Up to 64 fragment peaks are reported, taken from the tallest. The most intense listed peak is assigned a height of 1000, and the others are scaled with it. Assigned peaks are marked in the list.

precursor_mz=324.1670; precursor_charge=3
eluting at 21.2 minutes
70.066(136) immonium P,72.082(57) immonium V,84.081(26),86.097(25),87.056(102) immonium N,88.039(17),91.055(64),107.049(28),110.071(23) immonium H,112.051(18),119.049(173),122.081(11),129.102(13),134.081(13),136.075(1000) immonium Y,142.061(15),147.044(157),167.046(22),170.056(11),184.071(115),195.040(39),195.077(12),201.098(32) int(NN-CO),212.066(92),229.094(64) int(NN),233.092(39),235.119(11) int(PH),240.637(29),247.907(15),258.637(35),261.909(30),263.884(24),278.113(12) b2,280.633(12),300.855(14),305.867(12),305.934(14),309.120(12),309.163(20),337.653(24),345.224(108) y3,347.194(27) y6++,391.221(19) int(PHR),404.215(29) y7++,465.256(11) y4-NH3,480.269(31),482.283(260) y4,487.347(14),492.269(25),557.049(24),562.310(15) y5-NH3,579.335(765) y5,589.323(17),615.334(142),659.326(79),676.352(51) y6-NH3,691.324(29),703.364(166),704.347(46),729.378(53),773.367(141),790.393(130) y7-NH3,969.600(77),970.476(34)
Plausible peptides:
* YNNPHRAV: 0.99
Mods: none
Theoretical neutral mass: 969.4781 Da
Mass error: +1.1 ppm
Bonds covered: 5 of 7
Order not shown by the fragments: R6-V8

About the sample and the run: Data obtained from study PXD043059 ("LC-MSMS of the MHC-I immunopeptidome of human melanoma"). Sample origin: Homo sapiens. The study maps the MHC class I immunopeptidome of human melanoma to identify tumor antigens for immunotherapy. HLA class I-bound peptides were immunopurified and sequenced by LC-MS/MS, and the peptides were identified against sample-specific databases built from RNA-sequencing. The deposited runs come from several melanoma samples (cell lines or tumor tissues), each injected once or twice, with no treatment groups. The sample: extract: MHC class I immunoprecipitated peptides. No enzymatic digestion preceded the measurement of these peptides. For these measurements the instrument was orbitrap.